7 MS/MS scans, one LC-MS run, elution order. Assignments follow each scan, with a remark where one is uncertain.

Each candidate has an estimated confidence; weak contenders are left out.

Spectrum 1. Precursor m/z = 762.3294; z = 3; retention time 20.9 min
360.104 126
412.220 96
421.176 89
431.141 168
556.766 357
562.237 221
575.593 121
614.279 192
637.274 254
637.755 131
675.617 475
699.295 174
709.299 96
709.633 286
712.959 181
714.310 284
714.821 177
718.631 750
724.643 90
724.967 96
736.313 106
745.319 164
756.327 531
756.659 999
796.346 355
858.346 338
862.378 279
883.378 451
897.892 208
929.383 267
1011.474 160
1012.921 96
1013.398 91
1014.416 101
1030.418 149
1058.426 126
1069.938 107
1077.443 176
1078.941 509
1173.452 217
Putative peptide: KPADEDSDAEDNKAPHADDEL with an M+3 precursor, 0.85
PTMs: none
Elemental formula: C92H140N26O42
Observed mass: 2283.966 Da (M+3 peak)
Peak annotations:
ion	m/z
int. DED	360.104
b4	412.220
int. ADED	431.141
y5	562.237
y6	699.295
y20+++	718.631
y7	796.346
b8	858.346
b9	929.383
b10	1058.426
y20++	1077.443
b11	1173.452

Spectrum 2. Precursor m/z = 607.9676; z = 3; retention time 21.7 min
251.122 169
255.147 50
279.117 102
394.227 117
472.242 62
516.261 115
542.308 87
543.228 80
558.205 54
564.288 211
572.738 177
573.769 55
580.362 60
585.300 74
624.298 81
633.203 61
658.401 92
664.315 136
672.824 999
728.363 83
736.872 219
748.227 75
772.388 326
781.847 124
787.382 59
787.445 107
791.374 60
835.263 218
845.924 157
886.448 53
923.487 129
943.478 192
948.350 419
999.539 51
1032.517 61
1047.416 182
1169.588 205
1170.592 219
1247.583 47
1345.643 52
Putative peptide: unknown
Observed mass: 1820.881 Da

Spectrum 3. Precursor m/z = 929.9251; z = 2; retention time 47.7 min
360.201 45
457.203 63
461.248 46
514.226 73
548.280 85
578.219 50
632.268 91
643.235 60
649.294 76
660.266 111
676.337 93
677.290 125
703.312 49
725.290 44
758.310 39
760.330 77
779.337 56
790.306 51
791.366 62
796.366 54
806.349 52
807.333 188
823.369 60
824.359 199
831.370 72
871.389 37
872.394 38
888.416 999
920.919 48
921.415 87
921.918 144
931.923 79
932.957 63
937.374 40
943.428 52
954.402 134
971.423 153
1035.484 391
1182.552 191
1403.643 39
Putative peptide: VNENGYFFPGE[Carbamidomethyl]STANR, 0.75
Observed mass: 1857.836 Da
Peak annotations:
ion	m/z
y3	360.201
b4	457.203
y4	461.248
b5	514.226
y5	548.280
a6	649.294
b6-NH3	660.266
b6	677.290
y7	791.366
a7	796.366
b7-H2O	806.349
b7-NH3	807.333
y14++	823.369
b7	824.359
y8-NH3	871.389
y8-NH3 isotope	872.394
y8	888.416
precursor-H2O++	920.919
precursor-NH3++	921.415
precursor-NH3++ isotope	921.918
a8	943.428
b8-NH3	954.402
b8	971.423
y9	1035.484
y10	1182.552

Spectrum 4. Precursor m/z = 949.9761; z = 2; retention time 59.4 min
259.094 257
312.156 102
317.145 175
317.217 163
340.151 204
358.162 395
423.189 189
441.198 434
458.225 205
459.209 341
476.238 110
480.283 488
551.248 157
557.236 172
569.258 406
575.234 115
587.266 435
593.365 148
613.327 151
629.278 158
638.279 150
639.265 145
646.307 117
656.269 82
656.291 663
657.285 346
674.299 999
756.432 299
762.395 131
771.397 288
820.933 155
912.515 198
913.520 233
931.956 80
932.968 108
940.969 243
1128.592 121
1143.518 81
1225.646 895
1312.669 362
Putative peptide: unidentified
Observed mass: 1897.938 Da

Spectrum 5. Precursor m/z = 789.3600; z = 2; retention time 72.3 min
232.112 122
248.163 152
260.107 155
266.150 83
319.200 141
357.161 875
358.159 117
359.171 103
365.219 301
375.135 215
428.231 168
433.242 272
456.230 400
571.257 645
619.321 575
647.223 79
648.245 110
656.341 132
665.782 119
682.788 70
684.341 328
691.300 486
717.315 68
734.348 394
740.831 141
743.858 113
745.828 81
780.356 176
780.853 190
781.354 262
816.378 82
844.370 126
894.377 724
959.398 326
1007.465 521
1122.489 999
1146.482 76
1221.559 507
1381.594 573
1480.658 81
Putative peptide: PVC[Carbamidomethyl]VDLC[Carbamidomethyl]DWNATK, 0.99
PTMs: carbamidomethylation on C3 and carbamidomethylation on C7
Elemental formula: C67H104N18O22S2
Error: +2.6 ppm
Observed mass: 1576.705 Da
Peak annotations:
ion	m/z
int. VC[Carbamidomethyl]-CO	232.112
y2	248.163
int. VC[Carbamidomethyl]	260.107
y3	319.200
b3	357.161
int. C[Carbamidomethyl]VD	375.135
a4	428.231
y4	433.242
b4	456.230
b5	571.257
y5	619.321
a6	656.341
y11-NH3++	682.788
b6	684.341
y11++	691.300
y6-NH3	717.315
y6	734.348
y12++	740.831
precursor-H2O++	780.356
precursor-NH3++	780.853
precursor-NH3++ isotope	781.354
a7	816.378
b7	844.370
y7	894.377
b8	959.398
y8	1007.465
y9	1122.489
y10	1221.559
y11	1381.594
y12	1480.658

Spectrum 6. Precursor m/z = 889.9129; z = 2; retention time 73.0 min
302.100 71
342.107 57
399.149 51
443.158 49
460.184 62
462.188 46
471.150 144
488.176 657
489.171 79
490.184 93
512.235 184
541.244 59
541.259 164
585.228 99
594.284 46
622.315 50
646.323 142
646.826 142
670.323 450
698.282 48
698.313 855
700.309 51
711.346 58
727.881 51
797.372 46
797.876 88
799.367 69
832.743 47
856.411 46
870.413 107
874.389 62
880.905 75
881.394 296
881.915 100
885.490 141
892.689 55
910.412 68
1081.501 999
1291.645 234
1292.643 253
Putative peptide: WN[Deamidated]GEPIPNAESGFFGR, 0.85
PTMs: deamidation on N2
Elemental formula: C81H111N21O25
Error: +2.9 ppm
Observed mass: 1777.811 Da
Peak annotations:
ion	m/z
b3-NH3	342.107
int. N[Deamidated]GEP	399.149
a4	460.184
b4-NH3	471.150
b4	488.176
y10++	541.259
b5	585.228
int. PIPNAE	622.315
y12++	646.323
y12++ isotope	646.826
y6	670.323
b6	698.313
y7	799.367
y8	870.413
precursor-H2O++	880.905
precursor-NH3++	881.394
y10	1081.501
y12	1291.645
y12 isotope	1292.643

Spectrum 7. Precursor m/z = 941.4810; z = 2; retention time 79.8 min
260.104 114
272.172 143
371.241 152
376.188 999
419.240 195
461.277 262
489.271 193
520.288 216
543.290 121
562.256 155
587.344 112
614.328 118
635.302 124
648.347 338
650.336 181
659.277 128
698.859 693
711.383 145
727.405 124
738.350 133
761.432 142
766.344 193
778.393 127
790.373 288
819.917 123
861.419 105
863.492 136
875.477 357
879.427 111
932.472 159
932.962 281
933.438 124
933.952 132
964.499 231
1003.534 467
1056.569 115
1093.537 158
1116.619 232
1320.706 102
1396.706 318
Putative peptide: none found
Observed mass: 1880.947 Da

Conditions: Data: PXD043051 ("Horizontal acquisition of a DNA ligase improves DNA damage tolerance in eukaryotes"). The sample material stems from Adineta vaga. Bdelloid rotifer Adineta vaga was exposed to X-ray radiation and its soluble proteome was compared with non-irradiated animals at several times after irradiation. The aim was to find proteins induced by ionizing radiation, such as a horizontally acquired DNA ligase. Sample details: material: whole animal soluble protein extract. The protease here was trypsin. Data acquired on timsTOF Pro.